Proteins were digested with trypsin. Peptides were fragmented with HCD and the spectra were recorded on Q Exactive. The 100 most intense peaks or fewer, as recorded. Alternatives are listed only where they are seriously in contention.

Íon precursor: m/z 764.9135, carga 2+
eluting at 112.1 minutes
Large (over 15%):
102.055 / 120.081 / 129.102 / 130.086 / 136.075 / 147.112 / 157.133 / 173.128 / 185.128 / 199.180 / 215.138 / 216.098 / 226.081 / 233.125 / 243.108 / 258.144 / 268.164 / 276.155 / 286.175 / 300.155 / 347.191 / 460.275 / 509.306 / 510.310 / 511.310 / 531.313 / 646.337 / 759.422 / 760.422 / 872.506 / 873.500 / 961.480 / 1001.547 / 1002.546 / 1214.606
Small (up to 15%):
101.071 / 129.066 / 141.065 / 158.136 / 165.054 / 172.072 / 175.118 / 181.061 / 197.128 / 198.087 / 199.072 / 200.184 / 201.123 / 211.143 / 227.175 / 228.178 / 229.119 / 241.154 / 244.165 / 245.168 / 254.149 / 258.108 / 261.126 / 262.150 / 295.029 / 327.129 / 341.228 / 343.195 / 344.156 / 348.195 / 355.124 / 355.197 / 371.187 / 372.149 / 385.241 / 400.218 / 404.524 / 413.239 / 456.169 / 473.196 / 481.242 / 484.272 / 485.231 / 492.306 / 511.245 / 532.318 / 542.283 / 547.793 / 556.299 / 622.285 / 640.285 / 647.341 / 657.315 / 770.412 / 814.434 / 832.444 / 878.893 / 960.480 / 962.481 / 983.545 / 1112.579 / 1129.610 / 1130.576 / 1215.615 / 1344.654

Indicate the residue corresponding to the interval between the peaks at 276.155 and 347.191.
gap=71.036; residue=alanine (A); residue mass=71.037

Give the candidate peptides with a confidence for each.
ALTNQEILDAIAEK
Confidence: 99%

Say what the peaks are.
147.112: y1 +K
276.155: y2 +E
347.191: y3 +A
460.275: y4 +I
531.313: y5 +A
646.337: y6 +D
759.422: y7 +L
872.506: y8 +I
1001.547: y9 +E
1129.610: y10 +Q
185.128: b2 +AL
286.175: b3 +T
400.218: b4 +N
657.315: b6 +QE
129.102: y1-H2O
130.086: y1-NH3
258.144: y2-H2O
983.545: y9-H2O
1112.579: y10-NH3
556.299: y10-H2O 2+
268.164: b3-H2O
511.245: b5-NH3
640.285: b6-NH3
157.133: a2
197.128: LT-H2O internal
198.087: TN-H2O internal
199.180: IL-CO internal
201.123: LD-CO internal
215.138: LT internal
216.098: TN internal
227.175: IL internal
229.119: LD internal
243.108: NQ internal
258.108: QE internal
300.155: LDA internal
344.156: TNQ internal
372.149: NQE internal
413.239: ILDA internal
473.196: TNQE internal
484.272: QEIL internal
485.231: NQEI internal
101.071: imm Q
102.055: imm E
158.136: a2 iso1
200.184: IL-CO internal iso1
348.195: y3 iso1
532.318: y5 iso1
647.341: y6 iso1
760.422: y7 iso1
1002.546: y9 iso1

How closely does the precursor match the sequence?
theoretical_mz=764.9145; error=-1.3 ppm.

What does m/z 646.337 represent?
Ion y6 is the peak at m/z 646.337: the last 6 residues (DAIAEK), charge 1+.

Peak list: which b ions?
b2, b3, b4 and b6.